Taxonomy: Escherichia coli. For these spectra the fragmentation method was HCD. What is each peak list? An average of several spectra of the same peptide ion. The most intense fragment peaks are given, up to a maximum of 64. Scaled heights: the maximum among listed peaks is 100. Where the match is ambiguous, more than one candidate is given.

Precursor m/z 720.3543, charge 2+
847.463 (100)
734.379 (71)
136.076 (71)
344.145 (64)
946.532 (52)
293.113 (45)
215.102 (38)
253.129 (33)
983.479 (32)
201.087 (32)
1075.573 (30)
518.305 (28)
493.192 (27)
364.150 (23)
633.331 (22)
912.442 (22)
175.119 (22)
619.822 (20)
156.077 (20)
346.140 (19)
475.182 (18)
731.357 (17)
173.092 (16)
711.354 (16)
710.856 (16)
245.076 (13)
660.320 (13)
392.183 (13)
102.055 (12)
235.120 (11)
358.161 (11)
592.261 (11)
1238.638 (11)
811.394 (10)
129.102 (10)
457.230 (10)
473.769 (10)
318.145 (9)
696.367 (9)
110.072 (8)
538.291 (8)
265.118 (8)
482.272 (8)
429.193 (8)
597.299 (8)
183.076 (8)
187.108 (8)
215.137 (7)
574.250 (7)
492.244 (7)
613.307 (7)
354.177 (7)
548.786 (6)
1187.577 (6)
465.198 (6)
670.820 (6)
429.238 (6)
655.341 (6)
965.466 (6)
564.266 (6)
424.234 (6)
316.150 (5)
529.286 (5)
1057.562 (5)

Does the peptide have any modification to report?
None to report.

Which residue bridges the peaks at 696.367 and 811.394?
Measured gap 115.027 versus residue mass 115.027: a match to aspartate (D).

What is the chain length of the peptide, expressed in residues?
A total of 13 residues.

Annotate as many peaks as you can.
y1 +H 156.077 | y2 +P 253.129 | y3 +T 354.177 | y4 +K 482.272 | y5 +D 597.299 | y6 +V 696.367 | y7 +D 811.394 | y8 +T 912.442 | y9 +A 983.479 | y9++ 492.244 | y10++ +I 548.786 | y11++ +E 613.307 | y12++ +D 670.820 | b2 +VD 215.102 | b3 +E 344.145 | b4 +I 457.230 | b11 1187.577 | y2-H2O 235.120 | y9-H2O 965.466 | a2 187.108 | a3 316.150 | a4 429.238 | precursor-H2O++ 711.354 | internal DEI 358.161 | internal DEIA 429.193 | Imm-E 102.055 | Imm-H 110.072

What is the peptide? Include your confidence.
VDEIATDVDKTPH - 99%

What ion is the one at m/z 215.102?
Peak m/z 215.102 -> b2: the first 2 residues (VD), charge 1+.

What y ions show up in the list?
y1, y2, y3, y4, y5, y6, y7, y8, y9, y10, y11 and y12.

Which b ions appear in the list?
b2, b3, b4 and b11.

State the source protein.
Aspartate carbamoyltransferase catalytic subunit (pyrB, P0A786), residues 271 to 283.